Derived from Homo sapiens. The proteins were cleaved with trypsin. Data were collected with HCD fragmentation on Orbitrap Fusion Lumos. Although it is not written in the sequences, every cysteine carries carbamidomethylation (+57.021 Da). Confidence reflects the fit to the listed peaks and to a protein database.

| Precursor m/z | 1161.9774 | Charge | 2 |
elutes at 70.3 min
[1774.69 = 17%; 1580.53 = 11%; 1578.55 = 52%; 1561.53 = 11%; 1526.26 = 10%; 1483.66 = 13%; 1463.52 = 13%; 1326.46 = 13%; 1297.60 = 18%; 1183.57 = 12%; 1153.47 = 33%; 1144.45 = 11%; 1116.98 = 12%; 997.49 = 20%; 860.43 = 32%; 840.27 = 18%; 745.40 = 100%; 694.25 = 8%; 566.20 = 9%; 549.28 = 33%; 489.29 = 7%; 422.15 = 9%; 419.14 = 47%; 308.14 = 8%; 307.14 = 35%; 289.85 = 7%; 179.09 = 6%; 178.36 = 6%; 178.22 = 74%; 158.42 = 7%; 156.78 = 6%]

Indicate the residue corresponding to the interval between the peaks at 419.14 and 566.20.
The residue mass of phenylalanine (F) is 147.07, which matches the gap of 147.06.

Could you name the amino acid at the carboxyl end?
K = lysine.

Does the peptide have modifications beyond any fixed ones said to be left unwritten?
Yes, record cyclisation to pyroglutamate on the N-terminus and a diglycine remnant of ubiquitin on K15.

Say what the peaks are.
y2+ +CK 307.14
y3+ +K[GG] 549.28
y5+ +PV 745.40
y6+ +D 860.43
y7+ +H 997.49
y8+ +W 1183.57
y9+ +N 1297.60
y11+ +GE 1483.66
b3+ +[Gln->pyro-Glu]-QFC 419.14
b4+ +F 566.20
b6+ +NC 840.27
b10+ 1326.46
b11+ +H 1463.52
b12+ +D 1578.55
b14+ +PV 1774.69
b12-NH3+ 1561.53
prec-NH3++ 1153.47

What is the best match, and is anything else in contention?
[Gln->pyro-Glu]-QFCFNCGENWHDPVK[GG]CK
Confidence: very high
Other possibilities: n/a

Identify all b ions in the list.
b3, b4, b6, b10, b11, b12 and b14.